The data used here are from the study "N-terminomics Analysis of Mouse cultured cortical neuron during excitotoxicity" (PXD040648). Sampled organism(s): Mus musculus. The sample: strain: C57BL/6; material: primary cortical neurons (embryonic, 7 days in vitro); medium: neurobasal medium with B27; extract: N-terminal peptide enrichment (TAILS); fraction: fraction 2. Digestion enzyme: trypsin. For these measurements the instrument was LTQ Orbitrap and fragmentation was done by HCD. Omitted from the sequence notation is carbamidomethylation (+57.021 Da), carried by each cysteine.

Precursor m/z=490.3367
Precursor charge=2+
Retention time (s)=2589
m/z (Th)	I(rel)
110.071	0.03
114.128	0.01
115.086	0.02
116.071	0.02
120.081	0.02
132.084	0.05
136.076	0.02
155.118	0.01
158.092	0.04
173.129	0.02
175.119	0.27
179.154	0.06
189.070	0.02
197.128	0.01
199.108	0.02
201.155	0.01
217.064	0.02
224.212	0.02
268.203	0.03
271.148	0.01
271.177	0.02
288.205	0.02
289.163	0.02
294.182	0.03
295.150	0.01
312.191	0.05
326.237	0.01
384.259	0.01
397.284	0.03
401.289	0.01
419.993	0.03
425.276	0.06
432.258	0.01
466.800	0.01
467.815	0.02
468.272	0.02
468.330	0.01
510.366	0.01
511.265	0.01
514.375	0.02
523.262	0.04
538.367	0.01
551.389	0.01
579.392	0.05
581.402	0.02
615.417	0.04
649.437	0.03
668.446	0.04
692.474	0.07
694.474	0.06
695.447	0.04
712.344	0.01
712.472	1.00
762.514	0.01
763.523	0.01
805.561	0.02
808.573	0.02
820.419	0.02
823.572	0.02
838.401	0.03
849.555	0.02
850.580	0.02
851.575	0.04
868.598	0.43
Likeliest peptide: (me2)-QLPLVLLR (90%)
Formula: C47H86N12O10; Precursor mass error: -0.1 ppm; Share of listed intensity explained: 16%; Bonds covered: 4 of 7; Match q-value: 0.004; Source protein: Limbic system-associated membrane protein (Lsamp, Q8BLK3); Position in protein: 11-18; Species: Mus musculus; Order taken from the database: L2-V5
Peak identities:
- 175.12: y1
- 288.21: y2
- 401.29: y3
- 823.57: y7
- 579.39: b5
- 692.47: b6
- 805.56: b7
- 158.09: y1-NH3
- 271.18: y2-NH3
- 384.26: y3-NH3